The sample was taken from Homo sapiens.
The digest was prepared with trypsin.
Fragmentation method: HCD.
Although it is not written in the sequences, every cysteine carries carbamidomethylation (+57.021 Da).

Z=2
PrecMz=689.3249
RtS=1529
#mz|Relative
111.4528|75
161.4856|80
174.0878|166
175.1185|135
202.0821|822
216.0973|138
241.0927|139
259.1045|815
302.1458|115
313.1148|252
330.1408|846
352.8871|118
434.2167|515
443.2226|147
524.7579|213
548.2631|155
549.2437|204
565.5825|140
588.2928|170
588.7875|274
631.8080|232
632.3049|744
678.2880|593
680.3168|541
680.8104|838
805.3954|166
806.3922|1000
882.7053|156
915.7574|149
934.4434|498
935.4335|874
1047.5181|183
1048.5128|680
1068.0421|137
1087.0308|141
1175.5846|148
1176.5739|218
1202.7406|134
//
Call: NSGALEKEN(deam)QMR, fairly high
Molecular formula: C54H92N18O22S | Calculated mass: 1376.6354 Da | Precursor mass error: -0.1 ppm | Matched intensity: 79% | Bond coverage: 10 of 11 | Taxon: Homo sapiens | Observed mass: 1376.635 Da
Peak assignments:
175.1185  y1
434.2167  y3
549.2437  y4
678.2880  y5
806.3922  y6
935.4335  y7
1048.5128  y8
524.7579  y8^2+
1176.5739  y10
588.7875  y10^2+
632.3049  y11^2+
202.0821  b2
259.1045  b3
330.1408  b4
443.2226  b5
241.0927  b3-18
313.1148  b4-17
174.0878  a2
302.1458  a4
680.3168  prec-18^2+
680.8104  prec-17^2+
216.0973  internal SGA